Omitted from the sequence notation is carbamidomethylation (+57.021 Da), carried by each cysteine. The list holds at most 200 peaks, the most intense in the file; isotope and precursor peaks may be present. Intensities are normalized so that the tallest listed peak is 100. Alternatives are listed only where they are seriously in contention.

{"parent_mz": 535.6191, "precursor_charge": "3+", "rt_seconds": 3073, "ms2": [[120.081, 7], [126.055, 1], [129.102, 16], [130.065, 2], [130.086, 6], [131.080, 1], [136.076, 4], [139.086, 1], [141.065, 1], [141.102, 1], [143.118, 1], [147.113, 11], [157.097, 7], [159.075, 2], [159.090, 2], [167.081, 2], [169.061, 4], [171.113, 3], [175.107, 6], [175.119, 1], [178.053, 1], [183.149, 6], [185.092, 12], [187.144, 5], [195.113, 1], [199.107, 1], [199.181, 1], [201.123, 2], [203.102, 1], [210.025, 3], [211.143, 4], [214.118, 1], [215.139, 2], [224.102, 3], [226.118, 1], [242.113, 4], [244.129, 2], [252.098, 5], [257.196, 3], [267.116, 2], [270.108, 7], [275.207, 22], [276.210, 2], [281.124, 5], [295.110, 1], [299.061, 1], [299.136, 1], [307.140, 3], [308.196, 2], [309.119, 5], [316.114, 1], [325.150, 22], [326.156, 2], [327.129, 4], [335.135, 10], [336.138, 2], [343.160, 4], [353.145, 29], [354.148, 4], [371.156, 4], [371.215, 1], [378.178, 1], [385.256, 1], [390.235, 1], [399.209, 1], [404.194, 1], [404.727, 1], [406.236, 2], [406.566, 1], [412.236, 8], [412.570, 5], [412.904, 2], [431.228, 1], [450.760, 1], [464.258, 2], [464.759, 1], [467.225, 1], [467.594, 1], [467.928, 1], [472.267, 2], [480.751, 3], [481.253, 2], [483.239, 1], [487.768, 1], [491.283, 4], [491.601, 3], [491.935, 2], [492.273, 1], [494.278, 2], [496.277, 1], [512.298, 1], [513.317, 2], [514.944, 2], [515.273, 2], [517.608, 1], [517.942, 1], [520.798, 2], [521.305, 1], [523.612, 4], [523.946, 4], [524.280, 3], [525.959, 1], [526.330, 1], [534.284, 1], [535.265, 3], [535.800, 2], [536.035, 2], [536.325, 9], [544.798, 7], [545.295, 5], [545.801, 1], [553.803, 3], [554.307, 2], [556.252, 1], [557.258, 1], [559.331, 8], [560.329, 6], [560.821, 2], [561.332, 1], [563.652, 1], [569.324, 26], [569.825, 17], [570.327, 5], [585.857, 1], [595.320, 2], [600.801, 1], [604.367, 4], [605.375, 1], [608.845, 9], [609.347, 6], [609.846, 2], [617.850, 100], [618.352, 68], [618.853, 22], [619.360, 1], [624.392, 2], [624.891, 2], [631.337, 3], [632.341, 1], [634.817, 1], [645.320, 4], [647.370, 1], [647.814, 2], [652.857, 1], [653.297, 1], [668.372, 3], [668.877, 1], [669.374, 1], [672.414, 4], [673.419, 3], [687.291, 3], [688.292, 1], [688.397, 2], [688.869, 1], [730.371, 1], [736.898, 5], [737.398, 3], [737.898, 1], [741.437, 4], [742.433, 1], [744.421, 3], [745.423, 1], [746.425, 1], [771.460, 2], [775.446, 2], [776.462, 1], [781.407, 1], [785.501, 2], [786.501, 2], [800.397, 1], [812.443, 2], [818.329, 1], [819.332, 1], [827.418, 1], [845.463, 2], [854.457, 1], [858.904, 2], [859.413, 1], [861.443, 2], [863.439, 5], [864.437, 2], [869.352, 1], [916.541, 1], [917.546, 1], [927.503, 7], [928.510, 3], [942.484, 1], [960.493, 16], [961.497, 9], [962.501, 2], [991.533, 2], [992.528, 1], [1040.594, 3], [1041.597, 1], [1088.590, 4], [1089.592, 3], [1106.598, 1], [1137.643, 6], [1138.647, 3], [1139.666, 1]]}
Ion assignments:
- 147.113: y1
- 275.207: y2
- 390.235: y3
- 491.283: y4
- 604.367: y5
- 371.215: y6 2+
- 927.503: y7
- 464.258: y7 2+
- 1040.594: y8
- 520.798: y8 2+
- 1137.643: y9
- 569.324: y9 2+
- 617.850: y10 2+
- 668.372: y11 2+
- 169.061: b2
- 270.108: b3
- 371.156: b4
- 129.102: y1-H2O
- 130.086: y1-NH3
- 257.196: y2-H2O
- 608.845: y10-H2O 2+
- 252.098: b3-H2O
- 353.145: b4-H2O
- 141.065: a2
- 242.113: a3
- 343.160: a4
- 131.080: GT-CO internal
- 159.075: GT internal
- 171.113: TP-CO internal
- 175.107: TT-CO internal
- 183.149: PI-CO internal
- 185.092: TT-H2O internal
- 187.144: LT-CO internal
- 195.113: PP internal
- 199.107: TP internal
- 203.102: TT internal
- 211.143: PI internal
- 215.139: LT internal
- 244.129: DK internal
- 308.196: PPI internal
- 467.225: HLTD internal
- 494.278: PPIW internal
- 534.284: PIWH internal
- 631.337: PPIWH internal
- 647.370: PIWHL internal
- 744.421: PPIWHL internal
- 159.090: Imm-W
- 276.210: y2 13C
- 354.148: b4-H2O 13C
- 464.759: y7 2+ 13C
- 569.825: y9 2+ 13C
- 570.327: y9 2+ 13C2
- 605.375: y5 13C
- 609.347: y10-H2O 2+ 13C
- 609.846: y10-H2O 2+ 13C2
- 618.352: y10 2+ 13C
- 618.853: y10 2+ 13C2
- 619.360: y10 2+ 13C3
- 632.341: PPIWH internal 13C
- 668.877: y11 2+ 13C
- 669.374: y11 2+ 13C2
- 745.423: PPIWHL internal 13C
- 928.510: y7 13C
- 1041.597: y8 13C
- 1138.647: y9 13C
Interpretation: [Gln->pyro-Glu]-QGTTPPIWHLTDKK (99%)
PTMs: cyclisation to pyroglutamate on the N-terminus
Molecular formula: C74H113N19O21
Share of listed intensity explained: 58%
Bond coverage: 12 of 13
Protein match: Double-stranded RNA-specific adenosine deaminase (ADAR, P55265)
Position in protein: 346-359

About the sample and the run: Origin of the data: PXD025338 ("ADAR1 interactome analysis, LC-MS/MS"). Species: Homo sapiens. Experimental condition: strain: HEK-293T; material: cells. Enzymatic digestion was performed using trypsin. Instrument and fragmentation method: Q Exactive, HCD.